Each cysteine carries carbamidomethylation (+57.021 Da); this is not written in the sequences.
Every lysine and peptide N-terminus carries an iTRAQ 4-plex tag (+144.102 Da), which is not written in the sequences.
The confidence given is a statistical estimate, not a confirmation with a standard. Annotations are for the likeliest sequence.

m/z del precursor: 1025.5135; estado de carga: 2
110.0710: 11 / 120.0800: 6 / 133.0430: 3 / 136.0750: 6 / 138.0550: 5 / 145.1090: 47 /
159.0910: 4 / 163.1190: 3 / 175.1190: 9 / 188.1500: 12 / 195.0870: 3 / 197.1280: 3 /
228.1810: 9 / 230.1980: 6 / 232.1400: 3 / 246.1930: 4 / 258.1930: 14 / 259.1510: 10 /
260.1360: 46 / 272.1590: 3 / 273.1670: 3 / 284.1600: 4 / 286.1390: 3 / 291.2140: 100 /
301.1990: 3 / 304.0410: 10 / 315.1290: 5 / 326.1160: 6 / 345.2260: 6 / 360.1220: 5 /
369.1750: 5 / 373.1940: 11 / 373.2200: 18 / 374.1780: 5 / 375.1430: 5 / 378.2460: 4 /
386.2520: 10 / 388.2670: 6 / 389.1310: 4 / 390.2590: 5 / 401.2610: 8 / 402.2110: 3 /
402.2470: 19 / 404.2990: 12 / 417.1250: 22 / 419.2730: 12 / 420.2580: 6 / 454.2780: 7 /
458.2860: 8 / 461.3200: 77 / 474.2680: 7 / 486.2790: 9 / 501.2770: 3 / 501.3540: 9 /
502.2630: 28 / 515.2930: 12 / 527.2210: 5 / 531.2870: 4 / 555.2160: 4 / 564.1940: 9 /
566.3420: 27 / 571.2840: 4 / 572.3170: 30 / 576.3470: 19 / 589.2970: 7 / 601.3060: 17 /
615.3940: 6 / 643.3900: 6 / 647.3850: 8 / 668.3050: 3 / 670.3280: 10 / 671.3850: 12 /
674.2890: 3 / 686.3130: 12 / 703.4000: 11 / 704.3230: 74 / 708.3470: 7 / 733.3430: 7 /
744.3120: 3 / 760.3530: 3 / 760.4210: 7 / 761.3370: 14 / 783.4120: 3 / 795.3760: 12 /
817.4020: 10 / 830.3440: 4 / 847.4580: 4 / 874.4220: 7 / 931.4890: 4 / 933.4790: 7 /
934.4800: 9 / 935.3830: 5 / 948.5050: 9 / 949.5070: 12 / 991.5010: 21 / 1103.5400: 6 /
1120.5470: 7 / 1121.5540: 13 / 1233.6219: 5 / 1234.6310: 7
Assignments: y1 +K at 291.21, y2 +Q at 419.27, y3 +F at 566.34, y4 +H at 703.40, y5 +G at 760.42, y6 +S at 847.46, y7 +T at 948.51, y9 +GD at 1120.55, y10 +I at 1233.62, b1 +D at 260.14, b2 +L at 373.22, b3 +E at 502.26, b4 +S at 589.30, b5 +D at 704.32, b6 +I at 817.40, y2-H2O at 401.26, y2-NH3 at 402.25, b4-H2O at 571.28, b5-H2O at 686.31, a1 at 232.14, a2 at 345.23, a3 at 474.27, int(IGD) at 286.14, imm(H) at 110.07, imm(F) at 120.08, tag ion at 145.11, y10 M+1 at 1234.63
Call: DLESDIIGDTSGHFQK
Confidence: 90%
Mods: only the fixed ones
Molecular formula: C83[13C]6H140N22[15N]2O31
Theoretical neutral mass: 2049.0258 Da
Precursor error: -6.5 ppm
Explained intensity: 44%
Backbone bonds with an ion: 14 of 15
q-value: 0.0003
Precursor neutral mass: 2049.012 Da
Residues whose order the peaks leave open: G8-D9

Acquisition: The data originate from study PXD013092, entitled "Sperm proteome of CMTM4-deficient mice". In terms of species, the sample is from Mus musculus. Conditions of this sample: material: sperm; itraq mix: Cmtm4 knockout and wild type. Digestion: trypsin. Mass spectrometer used: Q Exactive.